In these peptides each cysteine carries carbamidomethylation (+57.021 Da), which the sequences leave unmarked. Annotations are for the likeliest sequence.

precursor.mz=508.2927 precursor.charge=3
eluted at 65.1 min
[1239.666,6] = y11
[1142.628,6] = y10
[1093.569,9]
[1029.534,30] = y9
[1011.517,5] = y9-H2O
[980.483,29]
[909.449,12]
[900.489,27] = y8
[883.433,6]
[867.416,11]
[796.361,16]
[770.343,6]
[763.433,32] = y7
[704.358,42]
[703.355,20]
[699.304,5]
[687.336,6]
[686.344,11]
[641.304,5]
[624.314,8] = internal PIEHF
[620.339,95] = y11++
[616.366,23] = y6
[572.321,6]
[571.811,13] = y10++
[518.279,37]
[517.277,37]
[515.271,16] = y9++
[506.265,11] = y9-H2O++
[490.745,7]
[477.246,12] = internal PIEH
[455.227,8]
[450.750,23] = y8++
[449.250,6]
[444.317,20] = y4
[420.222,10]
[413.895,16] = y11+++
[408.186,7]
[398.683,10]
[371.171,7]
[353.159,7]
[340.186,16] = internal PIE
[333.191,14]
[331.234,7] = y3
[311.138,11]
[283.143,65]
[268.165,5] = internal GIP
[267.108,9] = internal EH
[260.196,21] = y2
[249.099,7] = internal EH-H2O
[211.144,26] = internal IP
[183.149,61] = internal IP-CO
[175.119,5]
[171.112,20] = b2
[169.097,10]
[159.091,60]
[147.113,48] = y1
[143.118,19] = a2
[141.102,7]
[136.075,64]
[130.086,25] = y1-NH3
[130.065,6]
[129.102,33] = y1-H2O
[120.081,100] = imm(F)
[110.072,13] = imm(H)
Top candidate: LGIPIEHFGDLALK
Reliability: high
Calculated mass: 1521.8555 Da
Precursor mass error: +0.5 ppm
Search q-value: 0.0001
Precursor neutral mass: 1521.856 Da
Residues whose order the peaks leave open: L1-G2, G9-D10

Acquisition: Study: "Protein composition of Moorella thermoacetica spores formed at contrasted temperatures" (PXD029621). Organism(s): Moorella thermoacetica ATCC 39073. Spores lysed by bead beating, proteins given a short SDS-PAGE migration and in-gel trypsin digestion; nanoLC C18 75-min gradient on a Q Exactive Plus, data-dependent HCD, label-free spectral counting. Sample conditions: strain: ATCC 39073; material: spores; treatment: sporulation at 55 °C; medium: meat liver agar; extract: total spore protein extract. Cleavage enzyme: trypsin. Setup: Exactive Plus, HCD.